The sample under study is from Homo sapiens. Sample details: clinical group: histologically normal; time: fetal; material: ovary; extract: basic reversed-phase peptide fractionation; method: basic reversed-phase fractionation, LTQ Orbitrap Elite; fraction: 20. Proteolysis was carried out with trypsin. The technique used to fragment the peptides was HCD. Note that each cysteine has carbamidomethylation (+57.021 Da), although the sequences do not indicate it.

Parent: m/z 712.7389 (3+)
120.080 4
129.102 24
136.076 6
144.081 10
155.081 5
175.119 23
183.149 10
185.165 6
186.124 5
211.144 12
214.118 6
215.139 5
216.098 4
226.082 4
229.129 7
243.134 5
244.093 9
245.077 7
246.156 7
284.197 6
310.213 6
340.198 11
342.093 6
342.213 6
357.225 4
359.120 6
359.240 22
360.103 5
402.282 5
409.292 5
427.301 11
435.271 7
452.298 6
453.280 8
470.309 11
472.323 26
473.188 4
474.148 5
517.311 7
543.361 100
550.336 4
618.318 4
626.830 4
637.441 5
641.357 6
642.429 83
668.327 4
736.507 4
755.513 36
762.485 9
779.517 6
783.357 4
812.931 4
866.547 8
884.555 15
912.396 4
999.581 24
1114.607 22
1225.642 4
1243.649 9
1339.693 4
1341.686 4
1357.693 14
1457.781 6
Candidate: [+43.0058]-KGKLPIVNEDDELVAIIAR
Confidence in the match: 99%
Bonds covered: 15 of 18 | Source protein: Inosine-5'-monophosphate dehydrogenase 2 (IMPDH2, P12268) | Position in protein: 206-224 | Species: Homo sapiens | Order not fixed by the main ion series: K1-G2, P5-V7
Marked peaks: 175.119 y1 +R, 246.156 y2 +A, 359.240 y3 +I, 472.323 y4 +I, 543.361 y5 +A, 642.429 y6 +V, 755.513 y7 +L, 884.555 y8 +E, 999.581 y9 +D, 1114.607 y10 +D, 1243.649 y11 +E, 1357.693 y12 +N, 229.129 b2 +[+43.0058]-KG, 357.225 b3 +K, 470.309 b4 +L, 779.517 b7 +PIV, 626.830 b11²⁺, 342.213 y3-NH3, 866.547 y8-H2O, 1225.642 y11-H2O, 1339.693 y12-H2O, 340.198 b3-NH3, 452.298 b4-H2O, 453.280 b4-NH3, 550.336 b5-NH3, 762.485 b7-NH3, 618.318 b11-NH3²⁺, 183.149 LP-CO internal, 186.124 GK internal, 211.144 LP internal, 214.118 VN internal, 215.139 EL-CO internal, 216.098 NE-CO internal, 226.082 NE-H2O internal, 243.134 EL internal, 244.093 NE internal, 245.077 ED internal, 284.197 LVA internal, 310.213 PIV internal, 342.093 EDD-H2O internal, 359.120 NED internal, 360.103 EDD internal, 473.188 DDEL internal, 474.148 NEDD internal, 668.327 PIVNED internal